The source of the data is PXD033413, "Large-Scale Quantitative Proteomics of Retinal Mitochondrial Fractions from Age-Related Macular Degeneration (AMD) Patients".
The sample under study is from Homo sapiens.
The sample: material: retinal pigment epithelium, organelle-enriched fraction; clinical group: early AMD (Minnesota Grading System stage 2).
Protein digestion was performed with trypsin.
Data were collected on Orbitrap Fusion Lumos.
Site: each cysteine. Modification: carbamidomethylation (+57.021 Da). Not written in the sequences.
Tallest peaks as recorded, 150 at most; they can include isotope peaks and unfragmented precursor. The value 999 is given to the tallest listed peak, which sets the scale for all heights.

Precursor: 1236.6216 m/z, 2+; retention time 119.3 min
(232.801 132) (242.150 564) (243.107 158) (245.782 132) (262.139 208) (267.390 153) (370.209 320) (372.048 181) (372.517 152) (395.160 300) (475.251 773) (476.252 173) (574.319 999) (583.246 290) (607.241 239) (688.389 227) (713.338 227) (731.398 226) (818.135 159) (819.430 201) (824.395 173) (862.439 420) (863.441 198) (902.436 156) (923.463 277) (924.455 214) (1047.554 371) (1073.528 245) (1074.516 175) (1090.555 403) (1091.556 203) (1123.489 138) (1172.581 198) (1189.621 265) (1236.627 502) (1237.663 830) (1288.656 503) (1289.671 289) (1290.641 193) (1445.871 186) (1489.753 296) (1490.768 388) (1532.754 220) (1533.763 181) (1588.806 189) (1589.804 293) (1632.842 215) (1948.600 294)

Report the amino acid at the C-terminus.
K, lysine.

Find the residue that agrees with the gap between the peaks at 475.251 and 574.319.
That is a gap of 99.068, so it matches valine (V) (residue mass 99.068).

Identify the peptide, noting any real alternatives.
LQQTQNQVDEVVDIMR[+0.9840]VNVDK
Confidence: probable, 90%
Other possibilities: none in contention

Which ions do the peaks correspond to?
242.150 (b2); 243.107 (int(QN)); 262.139 (y2); 370.209 (b3); 475.251 (y4); 476.252 (y4 13C); 574.319 (y5); 731.398 (y6); 824.395 (b7-NH3); 862.439 (y7); 863.441 (y7 13C); 923.463 (b8-NH3); 1073.528 (y9-NH3); 1090.555 (y9); 1091.556 (y9 13C); 1172.581 (y10-NH3); 1189.621 (y10); 1236.627 (precursor²⁺); 1532.754 (y13); 1533.763 (y13 13C)

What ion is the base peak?
The signal at m/z 574.319 is annotated y5: the last 5 residues (VNVDK), charge 1+.

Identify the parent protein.
Vesicle-associated membrane protein 3 (VAMP3, Q15836), residues 15 to 35.

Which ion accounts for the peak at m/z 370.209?
The peak at m/z 370.209 is the ion b3, which here means the first 3 residues (LQQ), charge 1+.

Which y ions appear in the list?
y2, y4, y5, y6, y7, y9, y10 and y13.